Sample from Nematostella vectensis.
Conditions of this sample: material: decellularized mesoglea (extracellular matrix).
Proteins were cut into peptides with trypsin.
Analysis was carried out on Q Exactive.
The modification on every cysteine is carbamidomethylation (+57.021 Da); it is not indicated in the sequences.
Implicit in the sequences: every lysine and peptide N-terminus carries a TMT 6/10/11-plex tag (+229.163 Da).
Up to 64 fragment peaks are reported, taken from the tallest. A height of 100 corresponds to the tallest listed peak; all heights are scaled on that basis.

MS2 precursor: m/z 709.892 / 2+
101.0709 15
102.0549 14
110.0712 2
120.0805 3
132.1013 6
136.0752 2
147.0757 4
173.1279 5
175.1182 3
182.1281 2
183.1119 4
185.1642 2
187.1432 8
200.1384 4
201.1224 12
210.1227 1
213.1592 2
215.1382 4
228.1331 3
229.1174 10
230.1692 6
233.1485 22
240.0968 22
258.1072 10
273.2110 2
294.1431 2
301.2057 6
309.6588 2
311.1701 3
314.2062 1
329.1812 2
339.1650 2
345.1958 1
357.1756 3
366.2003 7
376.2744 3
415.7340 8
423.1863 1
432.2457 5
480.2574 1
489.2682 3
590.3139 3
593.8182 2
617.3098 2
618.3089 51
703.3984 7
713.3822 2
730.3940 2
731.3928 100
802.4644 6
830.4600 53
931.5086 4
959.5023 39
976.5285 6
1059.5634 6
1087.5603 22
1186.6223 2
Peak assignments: 101.0709: Imm-Q, 102.0549: Imm-E, 132.1013: y1, 173.1279: int VT-CO, 183.1119: int VT-H2O, 185.1642: int LV-CO, 200.1384: int QV-CO, 201.1224: int VT, 213.1592: int LV, 215.1382: y2-H2O, 228.1331: int QV, 229.1174: int VE, 230.1692: intact tag, 233.1485: y2, 240.0968: int EQ-H2O, 258.1072: int EQ, 273.2110: a1, 301.2057: b1, 311.1701: int QVT-H2O, 314.2062: y3-H2O, 329.1812: int QVT, 339.1650: int VEQ-H2O, 357.1756: int VEQ, 432.2457: b2, 489.2682: b3, 590.3139: a4, 618.3089: b4, 703.3984: a5, 713.3822: b5-H2O, 731.3928: b5, 802.4644: a6, 830.4600: b6, 931.5086: a7, 959.5023: b7, 1059.5634: a8, 1087.5603: b8, 1186.6223: b9
Possible sequences:
  AMGELVEQVTI [0.99]
Modifications: only the fixed ones | Formula: C59[13C]4H108N13[15N]O20S | Monoisotopic mass: 1417.7690 Da | Intensity explained: 88% | Measured neutral mass: 1417.769 Da | Specificity: one end was not made by the enzyme | Residues the ladder does not order: none